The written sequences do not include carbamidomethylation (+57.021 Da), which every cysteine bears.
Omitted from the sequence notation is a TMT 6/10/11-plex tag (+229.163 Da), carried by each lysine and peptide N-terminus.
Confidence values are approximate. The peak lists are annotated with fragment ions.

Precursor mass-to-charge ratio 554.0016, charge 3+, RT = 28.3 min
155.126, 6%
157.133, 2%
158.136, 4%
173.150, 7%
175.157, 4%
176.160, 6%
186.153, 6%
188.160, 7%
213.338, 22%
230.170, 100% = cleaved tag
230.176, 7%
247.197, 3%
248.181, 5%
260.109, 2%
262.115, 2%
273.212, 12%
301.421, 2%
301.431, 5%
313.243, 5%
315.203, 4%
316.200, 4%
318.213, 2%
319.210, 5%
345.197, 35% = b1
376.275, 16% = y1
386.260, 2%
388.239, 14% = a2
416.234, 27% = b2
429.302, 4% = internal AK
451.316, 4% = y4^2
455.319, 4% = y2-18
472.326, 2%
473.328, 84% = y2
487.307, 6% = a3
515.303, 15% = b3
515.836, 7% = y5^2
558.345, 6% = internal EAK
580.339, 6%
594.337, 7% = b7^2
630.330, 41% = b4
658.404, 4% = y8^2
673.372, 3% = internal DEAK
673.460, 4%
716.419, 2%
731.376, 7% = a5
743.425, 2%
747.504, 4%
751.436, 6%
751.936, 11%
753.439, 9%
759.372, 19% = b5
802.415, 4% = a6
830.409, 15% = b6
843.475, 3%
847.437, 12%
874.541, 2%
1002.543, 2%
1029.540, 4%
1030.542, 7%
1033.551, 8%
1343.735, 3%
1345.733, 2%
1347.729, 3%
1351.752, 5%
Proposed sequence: DAVDEAKPK (confidence 0.99)
Modified residues: only the fixed ones | Chemical formula: C65[13C]12H129N14[15N]3O22 | Explained intensity: 66% | Bond coverage: 8 of 8 | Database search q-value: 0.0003 | Protein's organism: Mus musculus | Neutral mass: 1658.983 Da | Order not fixed by the main ion series: none

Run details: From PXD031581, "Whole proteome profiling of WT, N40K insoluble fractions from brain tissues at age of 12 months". The material is from Mus musculus. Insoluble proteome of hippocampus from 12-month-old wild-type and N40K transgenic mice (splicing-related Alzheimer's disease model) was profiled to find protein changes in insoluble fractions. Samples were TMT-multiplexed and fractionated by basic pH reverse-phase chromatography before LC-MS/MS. Hippocampus extracted with RIPA; insoluble pellet in 8 M urea/2% SDS, in-gel digestion, TMT labeling, basic pH RP-HPLC into 80 fractions, 2.5 h C18 nanoLC gradient, Q Exactive HF data-dependent MS/MS. Conditions of this sample: run type: fraction series; material: hippocampus; time: 12 months of age; extract: RIPA-insoluble fraction (8 M urea, 2% SDS); tmt mix: wild type and N40K transgenic; fraction: 32. The digestion used trypsin. Data were collected with HCD fragmentation on Q Exactive HF.